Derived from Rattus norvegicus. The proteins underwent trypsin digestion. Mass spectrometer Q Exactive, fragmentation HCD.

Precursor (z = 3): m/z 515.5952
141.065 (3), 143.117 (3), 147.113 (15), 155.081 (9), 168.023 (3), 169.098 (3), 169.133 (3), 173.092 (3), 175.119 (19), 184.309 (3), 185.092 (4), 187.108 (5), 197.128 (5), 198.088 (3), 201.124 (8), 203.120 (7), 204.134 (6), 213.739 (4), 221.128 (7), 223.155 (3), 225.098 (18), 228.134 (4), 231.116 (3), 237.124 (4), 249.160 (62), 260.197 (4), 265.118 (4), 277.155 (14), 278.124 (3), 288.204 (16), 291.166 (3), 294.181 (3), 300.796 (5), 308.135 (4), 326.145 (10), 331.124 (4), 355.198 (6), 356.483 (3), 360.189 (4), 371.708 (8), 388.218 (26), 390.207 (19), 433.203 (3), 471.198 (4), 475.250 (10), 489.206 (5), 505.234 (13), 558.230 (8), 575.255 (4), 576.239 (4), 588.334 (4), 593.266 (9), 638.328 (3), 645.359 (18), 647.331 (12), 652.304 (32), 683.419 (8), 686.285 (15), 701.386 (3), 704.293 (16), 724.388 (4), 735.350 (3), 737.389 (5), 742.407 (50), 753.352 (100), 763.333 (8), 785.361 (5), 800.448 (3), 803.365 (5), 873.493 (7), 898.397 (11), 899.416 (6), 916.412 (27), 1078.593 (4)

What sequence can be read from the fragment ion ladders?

For the precursor at m/z 515.5952 in charge state 3+, the neutral mass is 1543.764 Da.

y fragments, read from the C-terminus, starting with one water and one proton (19.018):
y1 147.113: +128.095 = K
y2 204.134: +57.021 = G
y3 291.166: +87.032 = S
y4 388.218: +97.052 = P
y5 475.250: +87.032 = S
y6 588.334: +113.084 = L/I
y7 645.359: +57.025 = G
y8 742.407: +97.048 = P
Step from the final y ion to the whole peptide (MH+): 802.36 = a gap, not read here

In the b series, reading runs from the N-terminus and begins at a proton (1.007):
b2 225.098: +224.091 = maybe H + S; order not shown
b3 326.145: +101.047 = T
b4 489.206: +163.061 = Y
b5 576.239: +87.033 = S
b6 704.293: +128.054 = Q
b7 803.365: +99.072 = V

From these steps alone: [gap 224.091]TYSQVPGLSPSGK. Any L could be I.

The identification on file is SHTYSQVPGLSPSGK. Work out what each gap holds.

224.091: SH, 224.091 by calculation
The whole peptide comes to 1543.763 Da, against 1543.764 measured.

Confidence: secure
Peaks accounted for: y1+ (147.11); y2-NH3+ (187.11); y2+ (204.13); b2+ (225.10); y3+ (291.17); b3-H2O+ (308.14); b3+ (326.15); int PGLS (355.20); y8++ (371.71); y4+ (388.22); b4-H2O+ (471.20); y5+ (475.25); b4+ (489.21); b5-H2O+ (558.23); b5+ (576.24); y6+ (588.33); y7+ (645.36); b6-H2O+ (686.29); b6+ (704.29); y8+ (742.41); b7-H2O+ (785.36); b7+ (803.37)